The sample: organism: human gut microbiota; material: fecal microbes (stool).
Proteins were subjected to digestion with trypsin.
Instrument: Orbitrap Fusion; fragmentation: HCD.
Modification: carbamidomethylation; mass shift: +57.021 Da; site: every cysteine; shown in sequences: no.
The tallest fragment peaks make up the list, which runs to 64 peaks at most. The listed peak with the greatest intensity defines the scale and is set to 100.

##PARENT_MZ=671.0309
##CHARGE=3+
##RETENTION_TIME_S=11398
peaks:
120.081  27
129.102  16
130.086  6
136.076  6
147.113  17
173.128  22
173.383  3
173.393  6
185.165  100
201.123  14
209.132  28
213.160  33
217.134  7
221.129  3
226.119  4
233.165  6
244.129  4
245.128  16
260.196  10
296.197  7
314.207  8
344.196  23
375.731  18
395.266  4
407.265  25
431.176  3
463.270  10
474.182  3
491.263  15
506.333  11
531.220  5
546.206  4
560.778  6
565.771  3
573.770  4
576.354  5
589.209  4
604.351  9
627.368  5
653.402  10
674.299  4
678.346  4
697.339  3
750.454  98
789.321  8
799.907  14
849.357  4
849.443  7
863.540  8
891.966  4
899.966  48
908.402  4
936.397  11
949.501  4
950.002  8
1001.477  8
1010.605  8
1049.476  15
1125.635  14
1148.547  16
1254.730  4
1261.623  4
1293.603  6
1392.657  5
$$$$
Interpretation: LVTVDDDKDFIPFVFIK, probability 0.50; or LVTVDDDKDFLPFVFIK, probability 0.50
The sequence fits with Ile and with Leu.
Matched peaks under the best match: y1 (147.113), y2 (260.196), y3 (407.265), y4 (506.333), y5 (653.402), y6 (750.454), y6++ (375.731), y7 (863.540), y8 (1010.605), y9 (1125.635), y10++ (627.368), y13++ (799.907), y14++ (849.443), y15++ (899.966), y16++ (949.501), b2 (213.160), b3 (314.207), b9 (1001.477), b10 (1148.547), b11 (1261.623), y1-H2O (129.102), y1-NH3 (130.086), b3-H2O (296.197), b4-H2O (395.266), b10-H2O++ (565.771), a2 (185.165), internal VT-CO (173.128), internal VT (201.123), internal PF-CO (217.134), internal DK (244.129), internal PF (245.128), internal PFV (344.196), internal TVDD (431.176), internal DDDK (474.182), internal PFVF (491.263), internal PFVFI (604.351), imm(F) (120.081), y16++ isotope (950.002)